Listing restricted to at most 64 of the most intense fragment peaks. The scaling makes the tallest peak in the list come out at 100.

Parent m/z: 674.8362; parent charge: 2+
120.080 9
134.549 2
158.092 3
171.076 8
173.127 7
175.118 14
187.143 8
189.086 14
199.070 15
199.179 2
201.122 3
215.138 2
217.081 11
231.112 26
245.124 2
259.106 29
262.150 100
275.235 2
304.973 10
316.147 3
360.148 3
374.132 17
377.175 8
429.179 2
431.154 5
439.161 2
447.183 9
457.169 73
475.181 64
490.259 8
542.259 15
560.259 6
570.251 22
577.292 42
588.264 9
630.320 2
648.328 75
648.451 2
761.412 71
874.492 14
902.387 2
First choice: [Gln->pyro-Glu]-QFDTLLASLDSR
Match confidence: firm
Chemical formula: C59H93N15O21
Precursor error: -6.8 ppm
Matched intensity: 93%
Cleavages seen: 10 of 11
Marked peaks: imm. F 120.080, y1-NH3+ 158.092, internal SL-CO 173.127, y1+ 175.118, internal TL-CO 187.143, internal DT-CO 189.086, internal DT-H2O 199.070, internal SL 201.122, internal TL 215.138, internal DT 217.081, a2+ 231.112, y2-NH3+ 245.124, b2+ 259.106, y2+ 262.150, internal SLD 316.147, y3-NH3+ 360.148, b3+ 374.132, y3+ 377.175, a4+ 447.183, b4-H2O+ 457.169, b4+ 475.181, y4+ 490.259, y5-NH3+ 560.259, b5-H2O+ 570.251, y5+ 577.292, b5+ 588.264, y6-H2O+ 630.320, y6+ 648.328, y7+ 761.412, y8+ 874.492

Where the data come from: The sample derives from Mus musculus. The sample: material: male germ cells; fraction: fraction 3. Peptides were generated by digestion with trypsin. These are HCD spectra acquired on Q Exactive HF.